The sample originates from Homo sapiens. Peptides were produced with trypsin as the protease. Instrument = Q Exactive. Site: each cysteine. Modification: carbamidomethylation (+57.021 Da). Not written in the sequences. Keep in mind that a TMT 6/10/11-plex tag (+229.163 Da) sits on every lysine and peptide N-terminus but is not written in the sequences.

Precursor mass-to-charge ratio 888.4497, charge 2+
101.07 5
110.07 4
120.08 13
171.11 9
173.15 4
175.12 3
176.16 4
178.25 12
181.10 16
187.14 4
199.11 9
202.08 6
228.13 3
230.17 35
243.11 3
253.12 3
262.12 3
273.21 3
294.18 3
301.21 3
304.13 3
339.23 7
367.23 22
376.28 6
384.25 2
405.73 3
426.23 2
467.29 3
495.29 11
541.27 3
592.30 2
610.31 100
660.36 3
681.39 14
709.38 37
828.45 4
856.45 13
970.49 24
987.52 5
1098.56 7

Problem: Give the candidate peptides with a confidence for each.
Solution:
- HQDVFNQPTLNSF (99%)

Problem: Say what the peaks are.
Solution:
- immonium Q, 101.07
- immonium H, 110.07
- immonium F, 120.08
- internal-PT-CO, 171.11
- internal-PT-H2O, 181.10
- internal-PT, 199.11
- internal-NS, 202.08
- internal-LN, 228.13
- whole tag, 230.17
- internal-NQ, 243.11
- y2, 253.12
- internal-FN, 262.12
- a1, 339.23
- b1, 367.23
- internal-PTLN, 426.23
- a2, 467.29
- b2, 495.29
- b7-NH3 2+, 541.27
- b3-H2O, 592.30
- b3, 610.31
- a4, 681.39
- b4, 709.38
- a5, 828.45
- b5, 856.45
- b6, 970.49
- b7, 1098.56

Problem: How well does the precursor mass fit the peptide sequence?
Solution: Referenced to the computed m/z of 888.4493, the error is +0.4 ppm.

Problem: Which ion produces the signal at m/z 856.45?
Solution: m/z 856.45 is b5: the first 5 residues (HQDVF), charge 1+.

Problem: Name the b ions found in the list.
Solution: b1, b2, b3, b4, b5, b6 and b7.